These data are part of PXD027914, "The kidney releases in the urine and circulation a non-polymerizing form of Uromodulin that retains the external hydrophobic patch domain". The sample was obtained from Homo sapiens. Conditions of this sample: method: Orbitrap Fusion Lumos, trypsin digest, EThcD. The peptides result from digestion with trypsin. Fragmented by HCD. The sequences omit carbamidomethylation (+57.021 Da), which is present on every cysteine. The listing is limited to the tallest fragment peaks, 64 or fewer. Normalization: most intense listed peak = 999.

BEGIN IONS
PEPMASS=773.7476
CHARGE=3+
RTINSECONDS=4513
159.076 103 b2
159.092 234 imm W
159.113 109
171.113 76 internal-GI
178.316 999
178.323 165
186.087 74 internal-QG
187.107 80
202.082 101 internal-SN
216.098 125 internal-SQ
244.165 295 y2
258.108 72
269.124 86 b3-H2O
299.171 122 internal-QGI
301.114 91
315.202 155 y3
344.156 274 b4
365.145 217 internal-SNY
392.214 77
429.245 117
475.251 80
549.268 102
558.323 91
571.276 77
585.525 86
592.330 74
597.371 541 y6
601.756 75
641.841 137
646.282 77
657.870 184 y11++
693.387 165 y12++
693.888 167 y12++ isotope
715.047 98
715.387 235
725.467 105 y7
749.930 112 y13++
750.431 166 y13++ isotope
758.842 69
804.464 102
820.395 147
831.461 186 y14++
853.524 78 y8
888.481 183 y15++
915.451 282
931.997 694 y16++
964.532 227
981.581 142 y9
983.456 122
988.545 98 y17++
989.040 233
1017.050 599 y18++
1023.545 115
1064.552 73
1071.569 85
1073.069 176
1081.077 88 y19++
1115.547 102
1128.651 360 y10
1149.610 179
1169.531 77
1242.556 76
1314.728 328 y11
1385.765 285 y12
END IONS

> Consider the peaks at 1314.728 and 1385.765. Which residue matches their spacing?
The spacing comes out at 71.037. That corresponds to alanine (A), residue mass 71.037.

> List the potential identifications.
ASQGISNYLAWFQQKPGKAPK - 99%

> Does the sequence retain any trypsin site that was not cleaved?
Yes; the enzyme missed 1, after K18.

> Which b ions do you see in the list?
b2 and b4.

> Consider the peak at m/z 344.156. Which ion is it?
m/z 344.156 is due to b4, that is, the first 4 residues (ASQG), charge 1+.